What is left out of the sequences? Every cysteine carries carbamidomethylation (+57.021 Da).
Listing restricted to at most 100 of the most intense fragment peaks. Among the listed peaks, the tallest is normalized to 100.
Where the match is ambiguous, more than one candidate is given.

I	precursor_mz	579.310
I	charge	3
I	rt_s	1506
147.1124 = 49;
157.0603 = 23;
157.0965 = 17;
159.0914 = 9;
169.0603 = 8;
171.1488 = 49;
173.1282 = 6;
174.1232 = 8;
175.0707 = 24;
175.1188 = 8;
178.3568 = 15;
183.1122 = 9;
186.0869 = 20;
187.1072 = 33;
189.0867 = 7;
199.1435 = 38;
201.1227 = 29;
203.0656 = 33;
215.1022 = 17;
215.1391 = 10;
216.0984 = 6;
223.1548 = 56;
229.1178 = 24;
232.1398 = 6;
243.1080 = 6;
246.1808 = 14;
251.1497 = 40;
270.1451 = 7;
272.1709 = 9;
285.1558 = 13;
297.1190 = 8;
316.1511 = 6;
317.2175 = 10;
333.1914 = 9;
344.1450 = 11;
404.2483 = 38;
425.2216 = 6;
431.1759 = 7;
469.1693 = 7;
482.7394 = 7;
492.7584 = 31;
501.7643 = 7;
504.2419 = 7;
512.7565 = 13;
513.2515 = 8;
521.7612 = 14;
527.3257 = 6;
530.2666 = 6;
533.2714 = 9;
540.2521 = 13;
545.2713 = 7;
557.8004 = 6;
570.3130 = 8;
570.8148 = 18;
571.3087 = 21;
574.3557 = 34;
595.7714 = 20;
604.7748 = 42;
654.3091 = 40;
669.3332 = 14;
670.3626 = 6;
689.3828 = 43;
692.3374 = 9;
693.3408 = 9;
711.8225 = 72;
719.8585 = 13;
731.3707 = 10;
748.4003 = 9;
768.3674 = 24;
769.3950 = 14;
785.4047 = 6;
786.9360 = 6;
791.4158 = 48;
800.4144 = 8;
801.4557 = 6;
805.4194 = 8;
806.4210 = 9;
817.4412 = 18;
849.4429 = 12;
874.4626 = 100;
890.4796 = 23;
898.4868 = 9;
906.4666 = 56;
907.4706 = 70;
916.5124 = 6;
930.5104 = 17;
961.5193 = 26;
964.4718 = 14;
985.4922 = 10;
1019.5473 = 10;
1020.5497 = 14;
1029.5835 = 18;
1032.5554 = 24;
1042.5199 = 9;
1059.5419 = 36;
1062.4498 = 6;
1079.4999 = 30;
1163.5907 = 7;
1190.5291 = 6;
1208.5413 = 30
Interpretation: VVVTSSMAAVGYNGKPR, probability 0.90
Modifications: none
Bonds covered: 10 of 16
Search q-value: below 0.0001
Measured neutral mass: 1734.908 Da
Ion assignments:
a2+	171.15
y1+	175.12
b2+	199.14
y2+	272.17
y13++	669.33
y14++	719.86
y15++	769.40
y7+	791.42
y8+	890.48
y9+	961.52
y10+	1032.56
y11+	1163.59
Looks chimeric with: SDIDVEDDTSKEAWK, charge 3, m/z 579.93; its peaks: y1+ 147.11, b2+ 203.07, b3+ 316.15, y2+ 333.19, b4+ 431.18, y4+ 533.27, y6+ 748.40, y7+ 849.44, y8+ 964.47, y9+ 1079.50, y10+ 1208.54

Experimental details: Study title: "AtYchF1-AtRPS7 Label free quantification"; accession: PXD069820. The sample analysed here came from Arabidopsis thaliana. Label-free proteomics of Arabidopsis seedlings overexpressing AtYchF1 or AtRPS7 in their respective knockdown mutant backgrounds. Lines expressing interaction-deficient mutant forms are included to assess the functional significance of the YchF1–RPS7 interaction, with Columbia wild type as a control. Sample conditions: material: whole seedlings; time: 11 days old. Proteolytic enzyme: trypsin. Instrument = Orbitrap Fusion Lumos; fragmentation = HCD.